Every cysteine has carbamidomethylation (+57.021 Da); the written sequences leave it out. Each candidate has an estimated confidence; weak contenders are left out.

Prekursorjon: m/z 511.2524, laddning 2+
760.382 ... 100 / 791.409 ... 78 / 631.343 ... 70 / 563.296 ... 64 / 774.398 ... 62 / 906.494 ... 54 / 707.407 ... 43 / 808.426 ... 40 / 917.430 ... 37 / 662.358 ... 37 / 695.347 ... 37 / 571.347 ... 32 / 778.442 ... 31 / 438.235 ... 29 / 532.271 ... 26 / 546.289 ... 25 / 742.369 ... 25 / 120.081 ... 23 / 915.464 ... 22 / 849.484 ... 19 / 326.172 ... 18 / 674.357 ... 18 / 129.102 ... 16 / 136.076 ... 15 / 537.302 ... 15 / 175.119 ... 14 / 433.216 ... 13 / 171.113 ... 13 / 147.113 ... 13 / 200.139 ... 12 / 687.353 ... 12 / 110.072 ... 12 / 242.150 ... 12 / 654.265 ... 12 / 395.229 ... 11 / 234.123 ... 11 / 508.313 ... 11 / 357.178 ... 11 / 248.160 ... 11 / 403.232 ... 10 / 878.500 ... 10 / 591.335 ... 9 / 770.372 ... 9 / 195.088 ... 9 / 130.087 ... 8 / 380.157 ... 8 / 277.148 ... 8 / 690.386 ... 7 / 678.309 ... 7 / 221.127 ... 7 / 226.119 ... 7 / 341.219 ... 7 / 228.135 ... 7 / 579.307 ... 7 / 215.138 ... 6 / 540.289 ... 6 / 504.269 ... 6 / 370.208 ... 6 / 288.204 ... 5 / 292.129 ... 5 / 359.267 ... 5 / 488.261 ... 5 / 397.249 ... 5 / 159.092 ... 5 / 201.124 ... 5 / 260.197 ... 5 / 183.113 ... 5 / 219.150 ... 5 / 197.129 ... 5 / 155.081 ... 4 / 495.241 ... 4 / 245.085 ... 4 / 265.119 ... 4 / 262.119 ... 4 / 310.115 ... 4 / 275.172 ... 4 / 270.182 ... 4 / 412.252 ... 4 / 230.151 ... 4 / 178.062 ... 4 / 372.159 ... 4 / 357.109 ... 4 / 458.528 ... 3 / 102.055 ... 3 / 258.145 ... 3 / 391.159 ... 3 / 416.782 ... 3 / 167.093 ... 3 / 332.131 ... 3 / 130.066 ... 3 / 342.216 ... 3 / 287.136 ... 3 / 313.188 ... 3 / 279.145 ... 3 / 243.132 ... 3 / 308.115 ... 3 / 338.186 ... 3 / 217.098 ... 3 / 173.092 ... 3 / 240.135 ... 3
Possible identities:
- NFEVEVER: firm
Mods: none; Monoisotopic mass: 1020.4876 Da; Bond coverage: 5 of 7; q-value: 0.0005; Protein match: Importin N-terminal domain-containing protein (PPAR00522_LOCUS17982, A0A7S0VBW1); Protein positions: 217-224; Residues the ladder does not order: N1-F2, V6-E7
Annotated peaks:
- 102.055: immonium E
- 120.081: immonium F
- 175.119: y1
- 234.123: a2
- 262.119: b2
- 287.136: y2-NH3
- 391.159: b3
- 403.232: y3
- 532.271: y4
- 631.343: y5
- 742.369: y6-H2O
- 760.382: y6
Likely co-fragmented peptide: LGAAGLVYQK (2+), giving y1 147.113, b2 171.113, b3 242.150, y2 275.172, b4 313.188, b5 370.208, y3 438.235, y4 537.302, y6 707.407, y7 778.442, y8 849.484

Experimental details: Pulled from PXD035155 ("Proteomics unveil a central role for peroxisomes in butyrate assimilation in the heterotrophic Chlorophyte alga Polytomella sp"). This sample is of Polytomella sp. SAG 198.80 origin. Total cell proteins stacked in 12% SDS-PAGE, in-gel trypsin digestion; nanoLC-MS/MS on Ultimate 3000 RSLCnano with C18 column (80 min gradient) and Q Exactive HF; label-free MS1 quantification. Recorded for this sample: strain: SAG 198.80; material: cells; medium: HBP medium with butyrate (1 gC/L); time: exponential growth phase. Enzymatic digestion was performed using trypsin. Which instrument? Q Exactive HF.